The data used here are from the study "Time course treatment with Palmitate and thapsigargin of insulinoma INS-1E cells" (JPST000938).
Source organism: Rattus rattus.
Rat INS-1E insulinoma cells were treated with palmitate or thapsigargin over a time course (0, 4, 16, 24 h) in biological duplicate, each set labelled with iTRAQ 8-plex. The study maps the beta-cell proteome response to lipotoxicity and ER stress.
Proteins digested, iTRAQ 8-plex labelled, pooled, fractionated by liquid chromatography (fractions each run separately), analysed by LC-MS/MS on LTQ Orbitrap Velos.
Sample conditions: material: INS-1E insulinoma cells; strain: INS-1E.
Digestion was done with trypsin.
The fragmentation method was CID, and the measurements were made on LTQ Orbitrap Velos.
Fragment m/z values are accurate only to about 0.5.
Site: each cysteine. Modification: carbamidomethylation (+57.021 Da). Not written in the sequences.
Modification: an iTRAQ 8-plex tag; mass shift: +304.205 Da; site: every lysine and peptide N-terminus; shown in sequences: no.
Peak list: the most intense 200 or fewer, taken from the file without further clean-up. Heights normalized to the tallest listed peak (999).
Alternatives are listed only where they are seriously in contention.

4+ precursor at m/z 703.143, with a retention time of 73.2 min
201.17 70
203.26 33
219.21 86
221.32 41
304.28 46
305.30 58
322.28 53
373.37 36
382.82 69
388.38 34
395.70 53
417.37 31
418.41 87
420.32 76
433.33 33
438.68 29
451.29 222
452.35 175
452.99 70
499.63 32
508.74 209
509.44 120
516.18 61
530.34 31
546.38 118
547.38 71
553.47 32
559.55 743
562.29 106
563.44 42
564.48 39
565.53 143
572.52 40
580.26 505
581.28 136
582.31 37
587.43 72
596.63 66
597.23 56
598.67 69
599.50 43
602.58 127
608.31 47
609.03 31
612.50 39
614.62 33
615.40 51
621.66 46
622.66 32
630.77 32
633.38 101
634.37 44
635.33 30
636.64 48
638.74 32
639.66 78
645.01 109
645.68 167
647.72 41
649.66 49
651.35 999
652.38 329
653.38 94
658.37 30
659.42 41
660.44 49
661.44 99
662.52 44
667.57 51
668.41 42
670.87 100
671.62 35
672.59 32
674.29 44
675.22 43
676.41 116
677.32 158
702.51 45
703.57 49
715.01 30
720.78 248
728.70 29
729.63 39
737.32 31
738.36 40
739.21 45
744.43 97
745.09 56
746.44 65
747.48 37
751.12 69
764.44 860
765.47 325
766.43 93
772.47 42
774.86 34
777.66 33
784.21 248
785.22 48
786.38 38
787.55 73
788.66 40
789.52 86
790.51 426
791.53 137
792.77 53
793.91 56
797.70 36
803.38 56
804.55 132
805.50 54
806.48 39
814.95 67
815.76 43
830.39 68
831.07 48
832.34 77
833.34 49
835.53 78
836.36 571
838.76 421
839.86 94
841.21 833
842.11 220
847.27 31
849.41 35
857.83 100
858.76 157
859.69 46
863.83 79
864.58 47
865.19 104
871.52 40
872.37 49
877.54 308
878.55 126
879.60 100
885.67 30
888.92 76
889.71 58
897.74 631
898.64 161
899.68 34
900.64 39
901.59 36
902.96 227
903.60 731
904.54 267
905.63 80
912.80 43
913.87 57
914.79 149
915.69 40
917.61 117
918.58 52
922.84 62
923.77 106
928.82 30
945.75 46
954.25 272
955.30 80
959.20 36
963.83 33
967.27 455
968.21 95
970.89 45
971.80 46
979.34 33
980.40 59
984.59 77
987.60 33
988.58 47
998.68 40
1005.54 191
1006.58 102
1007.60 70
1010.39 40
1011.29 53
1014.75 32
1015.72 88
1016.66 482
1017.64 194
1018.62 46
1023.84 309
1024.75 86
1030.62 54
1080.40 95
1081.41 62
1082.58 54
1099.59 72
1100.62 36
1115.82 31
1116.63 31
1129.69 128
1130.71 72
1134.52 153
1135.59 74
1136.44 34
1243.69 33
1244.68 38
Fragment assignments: y(2) +ER at 304.28, y(3) +M[Oxidation] at 451.29, y(4) +E at 580.26, y(5) +A at 651.35, y(6) +L at 764.44, y(7) +L at 877.54, y(8) +Q at 1005.54, y(9) +E at 1134.52, y(10)++ +K at 784.21, y(11)++ +N at 841.21, y(12)++ +L at 897.74, y(13)++ +L at 954.25, b(1) +L at 418.41, b(2) +Q at 546.38, b(3) +D at 661.44, b(4) +E at 790.51, b(5) +L at 903.60, b(6) +L at 1016.66, b(7) +L at 1129.69, b(9)++ +NK at 838.76, b(10)++ +E at 902.96, b(11)++ +Q at 967.27, b(12)++ +L at 1023.84, b(13)++ +L at 1080.40, y(4)-H2O at 562.29, y(5)-H2O or a(3) at 633.38, y(4)-H2O M+1 at 563.44, y(4) M+1 at 581.28, y(5) M+1 at 652.38, b(3) M+1 at 662.52, y(6) M+1 at 765.47, b(4) M+1 at 791.53, y(7) M+1 at 878.55, b(5) M+1 at 904.54, y(8) M+1 at 1006.58, b(6) M+1 at 1017.64, b(7) M+1 at 1130.71, y(9) M+1 at 1135.59
Sequence: LQDELLLNKEQLLAEM[Oxidation]ER
Reliability: 99%
PTMs: oxidation on M16; Formula: C108[13C]14H209N31[15N]2O39S; Intensity explained: 49%; Backbone bonds with an ion: 16 of 17; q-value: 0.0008